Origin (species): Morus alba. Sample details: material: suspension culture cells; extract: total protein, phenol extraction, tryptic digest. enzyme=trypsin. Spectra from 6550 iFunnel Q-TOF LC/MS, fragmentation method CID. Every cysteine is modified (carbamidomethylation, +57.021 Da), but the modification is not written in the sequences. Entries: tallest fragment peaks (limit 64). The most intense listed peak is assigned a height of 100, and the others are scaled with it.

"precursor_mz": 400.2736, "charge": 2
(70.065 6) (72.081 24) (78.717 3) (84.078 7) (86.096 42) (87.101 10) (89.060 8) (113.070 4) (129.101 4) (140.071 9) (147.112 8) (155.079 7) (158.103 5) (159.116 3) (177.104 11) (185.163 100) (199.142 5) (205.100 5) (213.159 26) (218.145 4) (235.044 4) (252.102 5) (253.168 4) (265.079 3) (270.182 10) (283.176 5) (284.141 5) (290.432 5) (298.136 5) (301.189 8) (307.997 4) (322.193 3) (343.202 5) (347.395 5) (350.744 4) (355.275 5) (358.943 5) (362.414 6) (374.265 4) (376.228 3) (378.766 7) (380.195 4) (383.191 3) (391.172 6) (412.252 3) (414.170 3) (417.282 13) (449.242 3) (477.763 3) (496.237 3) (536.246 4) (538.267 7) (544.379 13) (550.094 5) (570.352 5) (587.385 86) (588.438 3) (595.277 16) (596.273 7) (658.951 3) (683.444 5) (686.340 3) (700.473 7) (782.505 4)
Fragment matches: 72.081 -> imm V, 86.096 -> imm L/I, 129.101 -> y1-18, 147.112 -> y1, 185.163 -> a2, 213.159 -> b2, 270.182 -> b3, 301.189 -> y2-17, 350.744 -> y6^2, 417.282 -> y3, 570.352 -> y5-17, 587.385 -> y5, 683.444 -> y6-17, 700.473 -> y6
Candidates, best first: {"VIGIVK[Carbamyl]K": "90%"}
Modifications: carbamylation on K6 | Molecular formula: C37H70N10O9 | Calculated monoisotopic mass: 798.5327 Da | Precursor error: -0.1 ppm | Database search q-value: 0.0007 | From protein: Acyl carrier protein (L484_010227, W9REU6) | Residues: 68-74 | Residues whose order the peaks leave open: V5-K6